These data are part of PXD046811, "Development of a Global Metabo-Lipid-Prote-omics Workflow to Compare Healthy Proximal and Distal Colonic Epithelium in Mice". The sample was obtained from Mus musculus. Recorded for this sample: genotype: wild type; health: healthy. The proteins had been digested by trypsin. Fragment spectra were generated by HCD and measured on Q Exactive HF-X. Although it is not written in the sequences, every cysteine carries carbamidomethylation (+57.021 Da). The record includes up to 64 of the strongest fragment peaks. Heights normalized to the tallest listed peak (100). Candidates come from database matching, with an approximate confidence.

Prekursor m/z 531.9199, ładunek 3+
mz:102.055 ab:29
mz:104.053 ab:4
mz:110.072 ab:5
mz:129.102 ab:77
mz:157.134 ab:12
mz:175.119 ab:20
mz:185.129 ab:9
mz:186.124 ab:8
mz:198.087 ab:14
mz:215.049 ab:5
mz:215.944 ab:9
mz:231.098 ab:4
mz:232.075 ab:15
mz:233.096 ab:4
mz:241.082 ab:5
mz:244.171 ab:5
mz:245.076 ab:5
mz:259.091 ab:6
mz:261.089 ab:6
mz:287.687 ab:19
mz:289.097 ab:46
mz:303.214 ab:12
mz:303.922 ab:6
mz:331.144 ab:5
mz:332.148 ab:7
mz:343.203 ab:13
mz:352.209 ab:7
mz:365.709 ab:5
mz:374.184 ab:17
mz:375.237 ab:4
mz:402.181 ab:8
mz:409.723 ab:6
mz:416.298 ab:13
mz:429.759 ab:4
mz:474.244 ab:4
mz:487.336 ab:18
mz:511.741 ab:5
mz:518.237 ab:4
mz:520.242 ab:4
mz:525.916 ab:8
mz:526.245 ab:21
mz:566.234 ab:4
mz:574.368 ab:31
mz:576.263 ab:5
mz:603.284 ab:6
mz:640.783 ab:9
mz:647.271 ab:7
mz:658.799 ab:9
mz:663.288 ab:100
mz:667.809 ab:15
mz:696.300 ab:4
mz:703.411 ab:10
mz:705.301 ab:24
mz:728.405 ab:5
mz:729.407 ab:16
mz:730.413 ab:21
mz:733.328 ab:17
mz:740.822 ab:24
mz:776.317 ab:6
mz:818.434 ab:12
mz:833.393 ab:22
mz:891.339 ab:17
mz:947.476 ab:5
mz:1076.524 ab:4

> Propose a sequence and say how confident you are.
KMEEEEDESALKR, 99%

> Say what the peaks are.
immonium E	102.055
immonium M	104.053
y(1)	175.119
y(4)++	244.171
y(5)++	287.687
y(2)	303.214
y(6)-H2O++	343.203
y(6)++	352.209
y(7)++	409.723
y(3)	416.298
y(8)++	474.244
y(4)	487.336
p-H2O+++	525.916
p-NH3+++	526.245
y(5)	574.368
y(10)++	603.284
b(5)	647.271
y(11)-H2O++	658.799
y(11)++	667.809
y(6)	703.411
y(12)++	733.328
b(6)	776.317
y(7)	818.434
b(7)	891.339
y(8)	947.476
y(9)	1076.524

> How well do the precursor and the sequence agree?
Computed m/z 531.9190, giving +1.7 ppm error.